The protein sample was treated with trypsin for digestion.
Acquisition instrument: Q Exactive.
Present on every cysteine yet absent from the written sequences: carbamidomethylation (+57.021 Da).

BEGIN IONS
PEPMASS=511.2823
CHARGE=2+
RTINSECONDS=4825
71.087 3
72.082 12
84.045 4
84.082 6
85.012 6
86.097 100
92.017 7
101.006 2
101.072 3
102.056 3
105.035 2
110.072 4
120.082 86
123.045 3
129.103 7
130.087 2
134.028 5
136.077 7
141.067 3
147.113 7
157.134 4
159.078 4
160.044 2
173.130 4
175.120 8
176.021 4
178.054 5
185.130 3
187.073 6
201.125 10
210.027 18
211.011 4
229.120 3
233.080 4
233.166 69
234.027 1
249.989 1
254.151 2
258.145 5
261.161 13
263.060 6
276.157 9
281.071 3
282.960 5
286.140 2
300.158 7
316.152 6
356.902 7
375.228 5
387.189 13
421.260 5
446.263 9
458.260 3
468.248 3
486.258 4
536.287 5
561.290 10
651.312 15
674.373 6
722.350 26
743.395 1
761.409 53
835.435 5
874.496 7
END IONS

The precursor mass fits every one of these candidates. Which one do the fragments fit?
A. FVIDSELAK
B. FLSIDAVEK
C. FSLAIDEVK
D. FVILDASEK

Final answer: B, FLSIDAVEK. In terms of matched b and y ions, the counts are 2 for A, 9 for B, 4 for C and 3 for D.

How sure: high, 99%
Fragment ions:
147.113,y1
276.157,y2
375.228,y3
446.263,y4
561.290,y5
674.373,y6
761.409,y7
874.496,y8
261.161,b2
129.103,y1-H2O
130.087,y1-NH3
258.145,y2-H2O
743.395,y7-H2O
233.166,a2
159.078,internal DA-CO
173.130,internal LS-CO
187.073,internal DA
201.125,internal LS
229.120,internal ID
286.140,internal DAV
300.158,internal IDA
316.152,internal SID
387.189,internal SIDA
72.082,immonium V
84.045,immonium E-H2O
84.082,immonium K-NH3
86.097,immonium L/I
102.056,immonium E
120.082,immonium F